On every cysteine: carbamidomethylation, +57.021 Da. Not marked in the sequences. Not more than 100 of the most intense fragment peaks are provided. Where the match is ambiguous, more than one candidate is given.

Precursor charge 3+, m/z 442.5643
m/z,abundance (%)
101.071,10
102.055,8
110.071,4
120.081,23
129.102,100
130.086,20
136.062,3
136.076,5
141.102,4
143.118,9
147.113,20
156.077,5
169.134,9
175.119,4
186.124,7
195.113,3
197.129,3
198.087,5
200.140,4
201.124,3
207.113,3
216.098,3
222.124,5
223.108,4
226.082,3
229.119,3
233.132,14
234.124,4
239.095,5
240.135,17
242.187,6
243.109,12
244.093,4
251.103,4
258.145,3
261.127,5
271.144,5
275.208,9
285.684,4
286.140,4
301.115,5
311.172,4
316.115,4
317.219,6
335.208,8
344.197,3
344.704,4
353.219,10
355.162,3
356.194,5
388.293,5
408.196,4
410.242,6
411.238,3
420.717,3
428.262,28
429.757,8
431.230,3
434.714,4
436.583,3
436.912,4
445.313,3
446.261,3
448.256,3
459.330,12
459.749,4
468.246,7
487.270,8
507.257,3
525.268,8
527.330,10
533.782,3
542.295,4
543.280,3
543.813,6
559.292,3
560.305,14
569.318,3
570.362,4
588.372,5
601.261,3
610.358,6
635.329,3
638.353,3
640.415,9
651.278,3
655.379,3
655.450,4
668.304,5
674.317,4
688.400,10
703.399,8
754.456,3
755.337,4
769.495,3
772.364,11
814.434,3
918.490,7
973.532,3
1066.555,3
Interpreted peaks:
  147.11 y1
  275.21 y2
  388.29 y3
  459.33 y4
  588.37 y5
  703.40 y6
  918.49 y8
  459.75 y8 2+
  261.13 b2
  408.20 b3
  129.10 y1-H2O
  130.09 y1-NH3
  570.36 y5-H2O
  285.68 y5-H2O 2+
  814.43 y7-NH3
  197.13 b2-CH4SO
  344.20 b3-CH4SO
  431.23 b4-CH4SO
  559.29 b5-CH4SO
  674.32 b6-CH4SO
  233.13 a2
  316.12 DEA internal
  101.07 imm(Q)
  102.06 imm(E)
  120.08 imm(F)
Rank 1: M[+15.9949]LFSQDEALKK, 0.99
Mods: oxidation on M1 | Chemical formula: C58H96N14O19S | Precursor error: +1.0 ppm | Intensity explained: 41% | Cleavages seen: 8 of 10 | Precursor neutral mass: 1324.671 Da | Order taken from the database: M1-L2, S4-Q5

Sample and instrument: This one is from Borreliella burgdorferi. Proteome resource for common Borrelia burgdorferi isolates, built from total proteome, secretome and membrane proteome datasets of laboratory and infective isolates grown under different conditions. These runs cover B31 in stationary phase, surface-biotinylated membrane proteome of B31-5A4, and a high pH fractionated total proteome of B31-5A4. Sample conditions: run type: fraction series; strain: B31-5A4; extract: total proteome, high pH reversed-phase fractionation; fraction: fraction 2.